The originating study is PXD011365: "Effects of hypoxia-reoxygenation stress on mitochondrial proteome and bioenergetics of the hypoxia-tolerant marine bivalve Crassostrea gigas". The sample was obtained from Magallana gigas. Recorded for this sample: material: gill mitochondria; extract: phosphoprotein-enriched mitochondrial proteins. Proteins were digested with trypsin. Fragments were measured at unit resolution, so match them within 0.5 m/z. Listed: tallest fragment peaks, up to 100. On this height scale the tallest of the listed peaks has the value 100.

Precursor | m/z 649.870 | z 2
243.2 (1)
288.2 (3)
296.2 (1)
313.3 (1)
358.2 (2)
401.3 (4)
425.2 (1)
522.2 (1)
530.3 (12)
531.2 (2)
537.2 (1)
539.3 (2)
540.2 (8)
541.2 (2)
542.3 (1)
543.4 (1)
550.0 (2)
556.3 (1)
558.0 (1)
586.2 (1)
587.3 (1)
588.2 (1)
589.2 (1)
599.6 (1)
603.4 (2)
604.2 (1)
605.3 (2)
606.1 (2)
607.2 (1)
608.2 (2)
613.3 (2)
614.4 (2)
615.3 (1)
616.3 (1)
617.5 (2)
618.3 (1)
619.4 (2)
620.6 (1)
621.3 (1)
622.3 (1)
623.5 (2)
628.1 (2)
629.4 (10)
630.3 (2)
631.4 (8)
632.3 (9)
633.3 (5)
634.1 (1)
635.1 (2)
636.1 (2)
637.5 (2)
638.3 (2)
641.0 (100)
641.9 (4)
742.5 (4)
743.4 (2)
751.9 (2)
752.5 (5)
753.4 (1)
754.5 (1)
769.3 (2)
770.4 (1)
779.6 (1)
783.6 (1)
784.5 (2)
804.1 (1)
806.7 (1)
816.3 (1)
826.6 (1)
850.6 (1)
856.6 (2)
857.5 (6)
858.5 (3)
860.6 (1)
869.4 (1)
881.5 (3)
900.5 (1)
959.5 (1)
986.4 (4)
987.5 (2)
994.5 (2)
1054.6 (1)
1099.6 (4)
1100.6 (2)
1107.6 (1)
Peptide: QALEDLVEILR - 99%
Modifications: none
Theoretical neutral mass: 1297.7242 Da
Share of listed intensity explained: 63%
Bond coverage: 8 of 10
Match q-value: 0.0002
Ion assignments: y2 at 288.2; y3 at 401.3; y4 at 530.3; y5 at 629.4; y6 at 742.5; y7 at 857.5; y8 at 986.4; y9 at 1099.6; b7 at 769.3; b5-NH3 at 540.2; b7-NH3 at 752.5; b8-NH3 at 881.5; b9-NH3 at 994.5; precursor-H2O^2+ at 641.0; y4 13C at 531.2; b5-NH3 13C at 541.2; y5 13C at 630.3; y6 13C at 743.4; b7-NH3 13C at 753.4; b7 13C at 770.4; y7 13C at 858.5; y8 13C at 987.5; y9 13C at 1100.6